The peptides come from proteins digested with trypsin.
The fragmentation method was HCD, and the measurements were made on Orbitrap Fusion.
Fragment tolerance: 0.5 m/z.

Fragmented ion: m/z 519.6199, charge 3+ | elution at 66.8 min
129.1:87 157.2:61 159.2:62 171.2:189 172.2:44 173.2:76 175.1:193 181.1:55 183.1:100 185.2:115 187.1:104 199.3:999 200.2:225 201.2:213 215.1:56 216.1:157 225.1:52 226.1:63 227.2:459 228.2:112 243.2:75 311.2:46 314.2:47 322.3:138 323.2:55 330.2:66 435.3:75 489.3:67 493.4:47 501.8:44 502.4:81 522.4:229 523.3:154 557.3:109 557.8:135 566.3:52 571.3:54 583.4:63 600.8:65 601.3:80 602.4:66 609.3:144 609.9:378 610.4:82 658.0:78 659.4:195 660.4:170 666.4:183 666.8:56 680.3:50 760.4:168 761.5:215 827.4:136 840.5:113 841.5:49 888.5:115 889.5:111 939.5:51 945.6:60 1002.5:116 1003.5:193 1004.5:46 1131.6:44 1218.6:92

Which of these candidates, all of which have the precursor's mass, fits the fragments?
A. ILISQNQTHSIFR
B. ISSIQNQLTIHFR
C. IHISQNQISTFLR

A, that is, ILISQNQTHSIFR. Counting the matched b and y ions gives 13 for A, 3 for B and 4 for C.

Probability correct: 99%
Matched peaks: y1-H2O = 157.2, y1 = 175.1, a2 = 199.3, b2 = 227.2, y2 or b3-H2O = 322.3, y5^2+ = 330.2, y3 = 435.3, y8^2+ = 501.8, y4 = 522.4, y9^2+ = 566.3, y10^2+ or b11-H2O^2+ = 609.3, y5 = 659.4, y6 = 760.4, y7 = 888.5, y8 = 1002.5, b11-NH3 = 1218.6